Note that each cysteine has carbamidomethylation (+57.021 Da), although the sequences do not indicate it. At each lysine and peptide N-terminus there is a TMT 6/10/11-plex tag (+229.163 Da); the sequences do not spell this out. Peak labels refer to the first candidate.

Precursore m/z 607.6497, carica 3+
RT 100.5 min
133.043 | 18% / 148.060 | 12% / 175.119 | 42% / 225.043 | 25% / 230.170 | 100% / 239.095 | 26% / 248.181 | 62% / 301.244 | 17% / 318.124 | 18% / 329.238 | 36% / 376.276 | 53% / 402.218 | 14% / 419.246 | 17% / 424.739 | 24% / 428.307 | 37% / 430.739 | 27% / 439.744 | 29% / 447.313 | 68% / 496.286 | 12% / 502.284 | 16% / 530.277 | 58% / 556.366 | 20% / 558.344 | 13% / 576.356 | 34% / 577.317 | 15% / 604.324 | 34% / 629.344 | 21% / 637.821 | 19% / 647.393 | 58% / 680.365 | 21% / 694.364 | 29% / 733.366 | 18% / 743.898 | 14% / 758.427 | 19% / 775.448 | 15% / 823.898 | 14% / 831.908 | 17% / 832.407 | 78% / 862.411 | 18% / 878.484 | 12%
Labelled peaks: y(1) (175.119); y(5) (604.324); y(6) (733.366); y(7) (862.411); b(1) (329.238); b(2) (428.307); b(3) (556.366); b(9)++ (637.821); b(10)++ (694.364); b(11)++ (743.898); y(2)-NH3 (318.124); y(4)-NH3 (530.277); a(1) (301.244); imm. C(cam) (133.043); intact tag (230.170)
Match: VVQCSREEGLVCR
Confidence: very high, 99%
Mods: only the fixed ones
Theoretical neutral mass: 1819.9236 Da
Precursor error: +2.0 ppm
Matched intensity: 40%
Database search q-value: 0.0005
Neutral mass: 1819.927 Da
Specificity: one end was not made by the enzyme

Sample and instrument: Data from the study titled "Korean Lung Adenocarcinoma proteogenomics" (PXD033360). Organism(s): Homo sapiens. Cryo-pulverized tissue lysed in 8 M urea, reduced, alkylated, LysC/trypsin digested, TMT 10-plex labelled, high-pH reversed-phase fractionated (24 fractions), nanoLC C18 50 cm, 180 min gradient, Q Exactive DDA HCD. The digesting enzyme was trypsin. The measurements used Q Exactive as the mass spectrometer and HCD for fragmentation.